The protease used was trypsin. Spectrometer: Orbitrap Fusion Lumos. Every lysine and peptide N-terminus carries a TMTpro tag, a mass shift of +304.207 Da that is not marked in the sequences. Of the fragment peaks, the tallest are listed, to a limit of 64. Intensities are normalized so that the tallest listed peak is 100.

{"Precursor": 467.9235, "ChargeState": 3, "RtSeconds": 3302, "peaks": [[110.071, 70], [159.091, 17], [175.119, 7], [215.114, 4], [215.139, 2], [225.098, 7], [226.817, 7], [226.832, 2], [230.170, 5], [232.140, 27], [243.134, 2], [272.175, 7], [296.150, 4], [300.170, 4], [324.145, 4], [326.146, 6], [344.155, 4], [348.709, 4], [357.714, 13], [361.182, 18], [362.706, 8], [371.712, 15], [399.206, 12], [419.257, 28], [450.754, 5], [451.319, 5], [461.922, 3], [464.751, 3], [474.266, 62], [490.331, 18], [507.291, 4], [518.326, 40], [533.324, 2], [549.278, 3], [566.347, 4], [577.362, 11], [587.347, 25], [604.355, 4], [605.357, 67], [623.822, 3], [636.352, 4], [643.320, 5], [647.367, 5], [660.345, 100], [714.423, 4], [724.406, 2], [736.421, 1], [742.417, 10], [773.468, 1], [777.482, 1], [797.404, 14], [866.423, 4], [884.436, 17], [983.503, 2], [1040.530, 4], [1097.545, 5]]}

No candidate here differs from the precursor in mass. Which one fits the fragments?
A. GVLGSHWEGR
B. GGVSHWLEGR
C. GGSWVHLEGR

GGVSHWLEGR, listed as B.

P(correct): 0.99
Assignments: 110.071 [imm H], 159.091 [imm W], 175.119 [y1], 215.114 [y2-17], 215.139 [int. LE-28], 225.098 [int. SH], 232.140 [y2], 243.134 [int. LE], 272.175 [int. WL-28], 296.150 [int. HW-28], 300.170 [int. WL], 324.145 [int. HW], 344.155 [y3-17], 361.182 [y3], 362.706 [b5-18^2], 371.712 [b5^2], 399.206 [y6^2], 419.257 [b2], 461.922 [parent-18^3], 464.751 [b6^2], 474.266 [y4], 490.331 [a3], 518.326 [b3], 577.362 [a4], 587.347 [b4-18], 605.357 [b4], 643.320 [y5-17], 660.345 [y5], 714.423 [a5], 724.406 [b5-18], 742.417 [b5], 797.404 [y6], 866.423 [y7-18], 884.436 [y7], 983.503 [y8], 1040.530 [y9]